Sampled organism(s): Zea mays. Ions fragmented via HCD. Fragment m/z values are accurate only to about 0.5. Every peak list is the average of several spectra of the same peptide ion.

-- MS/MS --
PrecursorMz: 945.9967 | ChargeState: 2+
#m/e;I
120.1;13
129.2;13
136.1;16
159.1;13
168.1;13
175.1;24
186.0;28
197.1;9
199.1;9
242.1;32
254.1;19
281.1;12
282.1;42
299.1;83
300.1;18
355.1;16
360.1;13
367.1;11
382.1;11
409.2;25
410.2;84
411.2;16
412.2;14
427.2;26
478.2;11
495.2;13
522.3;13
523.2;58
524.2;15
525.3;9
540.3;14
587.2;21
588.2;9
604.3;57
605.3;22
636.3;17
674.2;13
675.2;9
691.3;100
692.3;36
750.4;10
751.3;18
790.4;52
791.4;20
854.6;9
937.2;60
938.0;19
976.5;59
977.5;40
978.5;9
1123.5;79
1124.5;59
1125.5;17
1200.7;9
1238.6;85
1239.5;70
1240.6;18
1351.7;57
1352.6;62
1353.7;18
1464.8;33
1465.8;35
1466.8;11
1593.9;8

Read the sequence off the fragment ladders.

The neutral mass of the precursor (m/z 945.9967, 2+) is 1889.979 Da.

y-ion ladder, read starting at the C-terminus, from H2O plus a proton (19.018):
y1 175.1: +156.1 = R
y3 360.1: +185.0 = possibly A + N, or G + K/Q
y5 604.3: +244.2 = possibly D + E, or F + P, or L/I + M, or M(+15.99) + P
y6 691.3: +87.0 = S
y7 790.4: +99.1 = V
y8 976.5: +186.1 = W
y9 1123.5: +147.0 = F
y10 1238.6: +115.1 = D
y11 1351.7: +113.1 = L/I
y12 1464.8: +113.1 = L/I
Gap between the last y ion and the whole peptide (MH+): 426.2 = a gap (residues unknown)

Reading the b ions from the N-terminus, with a proton (1.007) as the start:
b2 186.0: +185.0 = possibly A + N, or G + K/Q
b3 299.1: +113.1 = L/I
b4 427.2: +128.1 = K/Q
b5 540.3: +113.1 = L/I
b 1200.7: +660.4 = a gap (residues unknown)

Together the steps give [185.0 Da]L(K/Q)LLDFWVS[244.2 Da][185.0 Da]R, with each open stretch written as its mass. Leu and Ile weigh the same, so both are written L.

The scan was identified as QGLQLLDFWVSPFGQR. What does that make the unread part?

185.0: QG, 185.080 by calculation
244.2: PF, 244.121 by calculation
185.0: GQ, 185.080 by calculation
Whole peptide: calculated 1889.979 Da, measured 1889.979.

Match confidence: very strong
What each peak is: y6 691.3; y10 1238.6; b4-NH3 410.2; b3 299.1; y9 1123.5; y10 isotope 1239.5; precursor-H2O^2+ 937.2; y8 976.5; y9 isotope 1124.5; b5-NH3 523.2; y11 1351.7; y5 604.3; y7 790.4; b3-NH3 282.1; y8 isotope 977.5; y6 isotope 692.3; y12 isotope 1465.8; y12 1464.8; b2 186.0; b4 427.2; b4-H2O 409.2; y1 175.1; y5 isotope 605.3; y5-NH3 587.2; y7 isotope 791.4; b7-NH3 751.3; b6-NH3 636.3; b4-NH3 isotope 411.2; b5-NH3 isotope 524.2; b5 540.3; b5-H2O 522.3; y6-NH3 674.2; Imm-F 120.1; b2-H2O 168.1; y3 360.1; Imm-W 159.1; b3-H2O 281.1; b7-H2O 750.4; b10 1200.7; y5-NH3 isotope 588.2